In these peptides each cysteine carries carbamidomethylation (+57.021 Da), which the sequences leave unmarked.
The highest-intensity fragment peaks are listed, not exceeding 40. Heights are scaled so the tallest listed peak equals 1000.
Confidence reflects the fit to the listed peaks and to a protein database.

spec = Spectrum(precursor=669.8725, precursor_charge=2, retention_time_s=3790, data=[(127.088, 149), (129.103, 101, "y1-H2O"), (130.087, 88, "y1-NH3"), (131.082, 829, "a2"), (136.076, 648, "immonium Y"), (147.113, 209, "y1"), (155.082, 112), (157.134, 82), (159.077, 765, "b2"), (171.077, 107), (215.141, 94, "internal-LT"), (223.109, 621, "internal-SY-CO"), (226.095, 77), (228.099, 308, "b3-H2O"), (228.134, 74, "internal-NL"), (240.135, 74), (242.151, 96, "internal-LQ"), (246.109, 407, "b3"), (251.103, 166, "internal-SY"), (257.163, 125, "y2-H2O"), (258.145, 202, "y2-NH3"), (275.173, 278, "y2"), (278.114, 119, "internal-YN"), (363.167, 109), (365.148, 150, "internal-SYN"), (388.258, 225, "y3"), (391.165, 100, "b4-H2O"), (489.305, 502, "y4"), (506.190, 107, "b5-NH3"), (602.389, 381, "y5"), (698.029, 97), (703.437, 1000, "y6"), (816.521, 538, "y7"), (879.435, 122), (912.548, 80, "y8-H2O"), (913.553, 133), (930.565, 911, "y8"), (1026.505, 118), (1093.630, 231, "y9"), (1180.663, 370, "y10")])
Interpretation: SASYNLTLTLQK (confidence 99%)
Cleavages seen: 10 of 11; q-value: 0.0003; Precursor neutral mass: 1337.730 Da; Order not fixed by the main ion series: S1-A2

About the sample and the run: Species listed for the study: Anolis carolinensis and Pogona vitticeps. Sample conditions: material: back skin. Proteins were subjected to digestion with trypsin. Instrument: Orbitrap Exploris 480 (fragmentation by HCD).